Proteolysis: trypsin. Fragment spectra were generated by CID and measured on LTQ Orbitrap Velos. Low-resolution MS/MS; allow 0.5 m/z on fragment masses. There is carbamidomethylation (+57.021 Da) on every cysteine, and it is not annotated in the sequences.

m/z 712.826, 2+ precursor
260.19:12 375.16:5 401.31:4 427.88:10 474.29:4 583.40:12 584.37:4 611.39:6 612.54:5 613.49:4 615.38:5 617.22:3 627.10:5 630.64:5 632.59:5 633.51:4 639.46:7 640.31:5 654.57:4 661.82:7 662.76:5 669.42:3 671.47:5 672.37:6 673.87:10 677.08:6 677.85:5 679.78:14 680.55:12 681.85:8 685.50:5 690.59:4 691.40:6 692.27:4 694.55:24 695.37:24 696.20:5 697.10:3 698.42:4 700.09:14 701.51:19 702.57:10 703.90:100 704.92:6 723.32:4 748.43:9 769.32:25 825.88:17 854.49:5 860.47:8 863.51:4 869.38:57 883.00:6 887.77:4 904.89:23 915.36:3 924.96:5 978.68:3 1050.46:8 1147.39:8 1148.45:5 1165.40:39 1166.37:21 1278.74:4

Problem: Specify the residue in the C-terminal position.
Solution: Residue: lysine (K).

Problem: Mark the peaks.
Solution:
y2 260.19
y3 375.16
y4 474.29
y5 611.39
y6 748.43
y7 863.51
b6 677.08
b9 1050.46
b10 1165.40
b10^2 583.40
b11 1278.74
b10-H2O 1147.39
parent-H2O^2 703.90
b10 iso1 1166.37

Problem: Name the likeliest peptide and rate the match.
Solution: [Gln->pyro-Glu]-QTSFDDHHVDIK - 0.99

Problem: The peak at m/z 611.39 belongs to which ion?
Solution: The ion y5 gives the peak at m/z 611.39; it corresponds to the last 5 residues (HVDIK), charge 1+.

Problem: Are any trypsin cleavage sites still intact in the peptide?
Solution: No missed sites.